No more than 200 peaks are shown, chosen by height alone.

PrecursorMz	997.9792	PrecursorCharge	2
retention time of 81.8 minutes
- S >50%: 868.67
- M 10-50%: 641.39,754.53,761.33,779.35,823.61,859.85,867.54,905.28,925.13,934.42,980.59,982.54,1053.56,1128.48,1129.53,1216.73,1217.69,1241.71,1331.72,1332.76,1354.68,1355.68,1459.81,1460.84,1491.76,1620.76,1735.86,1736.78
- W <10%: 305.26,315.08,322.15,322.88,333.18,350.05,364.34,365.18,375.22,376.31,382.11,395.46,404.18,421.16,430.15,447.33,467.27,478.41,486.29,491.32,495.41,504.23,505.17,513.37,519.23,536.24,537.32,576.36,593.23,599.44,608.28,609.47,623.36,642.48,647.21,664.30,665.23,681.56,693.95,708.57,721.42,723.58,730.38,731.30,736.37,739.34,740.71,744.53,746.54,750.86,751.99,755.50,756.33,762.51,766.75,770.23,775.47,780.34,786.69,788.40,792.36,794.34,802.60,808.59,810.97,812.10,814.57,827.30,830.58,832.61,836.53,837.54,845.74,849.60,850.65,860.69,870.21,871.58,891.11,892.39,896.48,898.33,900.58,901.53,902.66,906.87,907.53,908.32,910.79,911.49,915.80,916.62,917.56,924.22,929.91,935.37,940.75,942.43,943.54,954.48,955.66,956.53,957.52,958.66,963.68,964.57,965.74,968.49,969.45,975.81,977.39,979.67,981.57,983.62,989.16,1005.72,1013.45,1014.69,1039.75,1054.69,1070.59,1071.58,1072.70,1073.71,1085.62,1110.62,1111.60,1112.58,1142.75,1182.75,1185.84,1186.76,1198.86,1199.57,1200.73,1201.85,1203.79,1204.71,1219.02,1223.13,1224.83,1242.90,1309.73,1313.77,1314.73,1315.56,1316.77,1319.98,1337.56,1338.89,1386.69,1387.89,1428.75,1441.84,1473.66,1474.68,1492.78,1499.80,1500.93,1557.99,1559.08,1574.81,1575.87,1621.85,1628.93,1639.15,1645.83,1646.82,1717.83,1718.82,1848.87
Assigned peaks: 375.22 = y3, 504.23 = y4, 641.39 = y5, 754.53 = y6, 867.54 = y7, 982.54 = y8, 1053.56 = y9, 1216.73 = y10, 1331.72 = y11, 1459.81 = y12, 730.38 = y12^2, 1574.81 = y13, 1645.83 = y14, 823.61 = y14^2, 905.28 = y15^2, 421.16 = b3, 536.24 = b4, 664.30 = b5, 779.35 = b6, 942.43 = b7, 1013.45 = b8, 1128.48 = b9, 1241.71 = b10, 1354.68 = b11, 1491.76 = b12, 1620.76 = b13, 1735.86 = b14, 868.67 = b14^2, 1848.87 = b15, 925.13 = b15^2, 486.29 = y4-H2O, 623.36 = y5-H2O, 1313.77 = y11-H2O, 1441.84 = y12-H2O, 761.33 = b6-H2O, 1473.66 = b12-H2O, 1717.83 = b14-H2O, 1718.82 = b14-NH3, 322.15 = a2, 505.17 = y4 13C, 537.32 = b4 13C, 642.48 = y5 13C, 665.23 = b5 13C, 755.50 = y6 13C, 780.34 = b6 13C, 943.54 = b7 13C, 983.62 = y8 13C, 1054.69 = y9 13C, 1129.53 = b9 13C, 1217.69 = y10 13C, 1242.90 = b10 13C, 1332.76 = y11 13C, 1355.68 = b11 13C, 1460.84 = y12 13C, 1492.78 = b12 13C, 1575.87 = y13 13C, 1621.85 = b13 13C, 1646.82 = y14 13C, 1736.78 = b14 13C
Putative IDs:
* WYADKDYADLLHEDIK	99%
Formula: C92H131N21O29 | Calculated monoisotopic mass: 1993.9422 Da | Bonds covered: 15 of 15 | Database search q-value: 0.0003 | Protein: Small ribosomal subunit protein uS3 (rpsC, A0A7V9Z9Y4) | Residues whose order the peaks leave open: none

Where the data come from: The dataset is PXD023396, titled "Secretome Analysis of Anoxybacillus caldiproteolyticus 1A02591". Sample: Thermaerobacillus caldiproteolyticus. Secreted proteases of a thermophilic deep-sea hydrothermal vent bacterium were surveyed to understand its role in organic nitrogen degradation. The strain was grown in casein medium and the culture supernatant proteome was analysed in a single run. Recorded for this sample: strain: 1A02591; material: culture supernatant (secretome); medium: casein medium (0.3% casein, 0.2% yeast extract, artificial seawater, pH 7.5); time: 12 h growth at 55°C; extract: TCA/acetone precipitated proteins, trypsin digest; genome: JAEILW000000000. Protein digestion was performed with trypsin. Mass spectrometer LTQ Orbitrap Elite, fragmentation CID. The fragment scans are low resolution (about ±0.5 m/z).